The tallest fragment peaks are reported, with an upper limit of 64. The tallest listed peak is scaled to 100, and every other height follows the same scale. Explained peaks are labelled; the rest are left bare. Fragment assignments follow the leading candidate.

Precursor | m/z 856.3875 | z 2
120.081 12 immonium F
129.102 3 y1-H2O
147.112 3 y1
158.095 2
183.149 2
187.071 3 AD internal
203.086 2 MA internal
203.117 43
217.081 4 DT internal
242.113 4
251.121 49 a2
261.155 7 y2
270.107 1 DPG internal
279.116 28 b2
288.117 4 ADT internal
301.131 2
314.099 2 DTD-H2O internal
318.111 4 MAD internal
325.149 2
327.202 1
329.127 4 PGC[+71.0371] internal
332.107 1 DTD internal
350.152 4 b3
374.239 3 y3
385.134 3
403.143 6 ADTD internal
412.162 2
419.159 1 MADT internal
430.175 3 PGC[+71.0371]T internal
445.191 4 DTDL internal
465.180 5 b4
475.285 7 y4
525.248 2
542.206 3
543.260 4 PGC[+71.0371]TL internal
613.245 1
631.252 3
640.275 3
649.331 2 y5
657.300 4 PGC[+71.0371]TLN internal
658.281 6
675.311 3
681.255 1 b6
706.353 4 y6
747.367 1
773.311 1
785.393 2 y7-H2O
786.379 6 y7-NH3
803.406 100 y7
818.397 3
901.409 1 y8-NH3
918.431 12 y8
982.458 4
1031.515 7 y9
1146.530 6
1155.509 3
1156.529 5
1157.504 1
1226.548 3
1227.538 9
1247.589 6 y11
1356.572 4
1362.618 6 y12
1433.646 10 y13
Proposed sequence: FMADTDLDPGC[+71.0371]TLNK (90%)
Elemental formula: C72H114N18O26S2
Calculated mass: 1710.7593 Da
Backbone bonds with an ion: 12 of 14
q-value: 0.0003
Observed mass: 1710.760 Da

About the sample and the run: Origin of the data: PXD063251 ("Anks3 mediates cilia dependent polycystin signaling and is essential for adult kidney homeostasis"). Biological source: Mus musculus. Sample details: strain: Pkd1 flox/flox; Pax8rtTA; TetOCre; material: primary kidney cell culture; extract: anti-Anks3 immunoprecipitate, 75 kDa gel band. Enzymatic digestion was performed using trypsin. MS/MS acquired on Q Exactive Plus.